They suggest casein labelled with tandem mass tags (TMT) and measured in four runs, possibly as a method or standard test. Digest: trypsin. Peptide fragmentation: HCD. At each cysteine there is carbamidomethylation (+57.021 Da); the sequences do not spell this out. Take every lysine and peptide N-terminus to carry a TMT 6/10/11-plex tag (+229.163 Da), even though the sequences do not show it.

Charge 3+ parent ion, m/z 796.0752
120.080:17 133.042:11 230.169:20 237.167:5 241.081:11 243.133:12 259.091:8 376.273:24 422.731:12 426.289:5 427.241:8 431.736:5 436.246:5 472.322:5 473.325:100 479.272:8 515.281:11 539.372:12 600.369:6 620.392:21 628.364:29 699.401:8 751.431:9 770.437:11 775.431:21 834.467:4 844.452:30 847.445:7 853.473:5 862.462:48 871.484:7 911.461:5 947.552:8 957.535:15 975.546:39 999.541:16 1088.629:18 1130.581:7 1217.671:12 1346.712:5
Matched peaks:
F immonium 120.080
C(cam) immonium 133.042
cleaved tag 230.169
y2++ 237.167
internal-EE-H2O 241.081
internal-LE 243.133
internal-EE 259.091
y1 376.273
y2 473.325
b3 515.281
a4 600.369
y3 620.392
b4 628.364
y4 751.431
b5 775.431
a6 834.467
b6-H2O 844.452
b6 862.462
y5 911.461
a7 947.552
b7-H2O 957.535
b7 975.546
b8 1088.629
b9 1217.671
b10 1346.712
Best hit: PMGIFSILEEECMFPK
Chance of being right: 99%
Could also be: -
Formula: C103[13C]8H174N20[15N]2O29S3
Bond coverage: 13 of 15
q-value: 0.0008
Stretches of unproven order: P1-G3